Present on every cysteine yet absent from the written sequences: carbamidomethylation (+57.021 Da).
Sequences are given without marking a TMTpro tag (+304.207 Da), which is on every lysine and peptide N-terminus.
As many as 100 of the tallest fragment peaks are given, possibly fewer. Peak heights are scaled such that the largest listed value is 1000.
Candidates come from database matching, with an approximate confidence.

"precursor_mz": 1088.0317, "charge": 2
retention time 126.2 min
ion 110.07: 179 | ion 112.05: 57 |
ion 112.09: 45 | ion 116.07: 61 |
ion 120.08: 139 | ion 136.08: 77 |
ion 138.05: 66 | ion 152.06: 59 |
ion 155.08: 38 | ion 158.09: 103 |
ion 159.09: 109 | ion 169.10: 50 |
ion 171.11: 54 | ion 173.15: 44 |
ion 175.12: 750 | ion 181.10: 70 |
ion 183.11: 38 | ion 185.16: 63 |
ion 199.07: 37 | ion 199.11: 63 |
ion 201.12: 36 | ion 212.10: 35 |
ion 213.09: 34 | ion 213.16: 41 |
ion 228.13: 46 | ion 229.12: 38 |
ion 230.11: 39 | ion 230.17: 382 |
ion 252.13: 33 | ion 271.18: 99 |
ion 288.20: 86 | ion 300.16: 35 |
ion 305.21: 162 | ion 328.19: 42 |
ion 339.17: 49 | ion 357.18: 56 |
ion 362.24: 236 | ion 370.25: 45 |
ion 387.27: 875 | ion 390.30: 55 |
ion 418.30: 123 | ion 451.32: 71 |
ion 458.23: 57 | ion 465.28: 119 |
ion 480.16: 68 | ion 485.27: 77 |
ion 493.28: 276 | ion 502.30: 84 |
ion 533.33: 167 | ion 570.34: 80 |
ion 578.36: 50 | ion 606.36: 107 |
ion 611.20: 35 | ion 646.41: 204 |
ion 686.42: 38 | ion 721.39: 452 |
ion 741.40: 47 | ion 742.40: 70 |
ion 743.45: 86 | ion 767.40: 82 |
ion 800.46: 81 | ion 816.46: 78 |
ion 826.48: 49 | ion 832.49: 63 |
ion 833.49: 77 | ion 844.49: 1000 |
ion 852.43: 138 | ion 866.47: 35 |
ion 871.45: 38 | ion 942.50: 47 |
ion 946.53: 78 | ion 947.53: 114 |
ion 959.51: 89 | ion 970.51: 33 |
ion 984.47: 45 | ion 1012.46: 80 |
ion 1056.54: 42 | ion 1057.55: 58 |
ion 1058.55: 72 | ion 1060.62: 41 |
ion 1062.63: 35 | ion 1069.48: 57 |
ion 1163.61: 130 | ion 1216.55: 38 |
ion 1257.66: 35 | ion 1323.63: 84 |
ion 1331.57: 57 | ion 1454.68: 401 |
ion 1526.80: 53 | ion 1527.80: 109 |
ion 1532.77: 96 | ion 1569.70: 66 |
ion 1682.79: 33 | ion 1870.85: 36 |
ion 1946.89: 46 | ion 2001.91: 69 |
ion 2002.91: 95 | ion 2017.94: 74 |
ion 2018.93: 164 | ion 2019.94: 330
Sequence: GMLDMCGFDTGALDVIR [confident]
Elemental formula: C86[13C]7H152N22[15N]2O29S3
Monoisotopic mass: 2174.0495 Da
Backbone bonds with an ion: 15 of 16
Neutral mass: 2174.049 Da
Residues whose order the peaks leave open: A12-L13
Peak annotations:
mz,ion
844.49,y8
387.27,y3
175.12,y1
721.39,b4
1454.68,y13
493.28,b2
362.24,b1
305.21,tag ion
120.08,imm(F)
852.43,b5
1163.61,y11
465.28,a2
606.36,b3
158.09,y1-NH3
271.18,y2-NH3
959.51,y9
743.45,y7
288.20,y2
1323.63,y12
502.30,y4
1012.46,b6
485.27,y4-NH3
480.16,internal-CGFD
1569.70,y14
185.16,internal-VI-CO
1069.48,b7
1331.57,b9
357.18,internal-GALD
578.36,a3
826.48,y8-H2O
942.50,y9-NH3
984.47,a6
370.25,y3-NH3
112.09,imm(R-NH3)
328.19,internal-LDV
213.16,internal-VI
230.11,internal-TGA
686.42,y6
1216.55,b8
229.12,internal-LD
201.12,internal-LD-CO
300.16,internal-ALD
212.10,internal-TGA-H2O
1682.79,y15

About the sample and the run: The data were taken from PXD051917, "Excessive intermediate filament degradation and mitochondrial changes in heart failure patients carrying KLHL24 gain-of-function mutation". This sample is of Homo sapiens origin. Protein cleavage by trypsin. Instrument: Orbitrap Exploris 480; fragmentation: HCD.